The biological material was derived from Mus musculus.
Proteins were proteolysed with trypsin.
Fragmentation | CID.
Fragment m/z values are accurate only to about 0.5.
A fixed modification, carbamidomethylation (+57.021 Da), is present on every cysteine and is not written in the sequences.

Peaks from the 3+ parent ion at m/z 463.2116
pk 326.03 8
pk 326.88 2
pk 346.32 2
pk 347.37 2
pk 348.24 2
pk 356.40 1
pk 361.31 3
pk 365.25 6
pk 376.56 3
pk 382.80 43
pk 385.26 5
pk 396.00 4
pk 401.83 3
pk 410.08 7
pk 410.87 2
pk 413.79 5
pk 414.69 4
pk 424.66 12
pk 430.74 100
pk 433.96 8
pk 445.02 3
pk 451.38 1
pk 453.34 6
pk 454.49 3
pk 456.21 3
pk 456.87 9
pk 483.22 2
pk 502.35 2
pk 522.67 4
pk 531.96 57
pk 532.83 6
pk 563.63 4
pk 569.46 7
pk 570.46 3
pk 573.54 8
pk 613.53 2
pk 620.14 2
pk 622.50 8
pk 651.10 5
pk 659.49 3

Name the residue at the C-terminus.
Arginine, symbol R.

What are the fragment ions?
b3 at 326.03 | b7-98^2 at 361.31 | y10-98^3 at 382.80 | y3 at 385.26 | y7-18^2 at 424.66 | parent-98^3 at 430.74 | b9-98^2 at 453.34 | y9^2 at 531.96 | y5 at 569.46 | y5 iso1 at 570.46

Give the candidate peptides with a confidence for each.
SGT[Phospho]PVHCPSPIR (85%); S[Phospho]GTPVHCPSPIR (10%)

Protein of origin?
BAG family molecular chaperone regulator 3 (Bag3, Q9JLV1), residues 289 to 300.

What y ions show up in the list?
y3, y5 and y9.

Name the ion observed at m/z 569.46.
The peak at m/z 569.46 comes from y5, that is, the last 5 residues (PSPIR), charge 1+.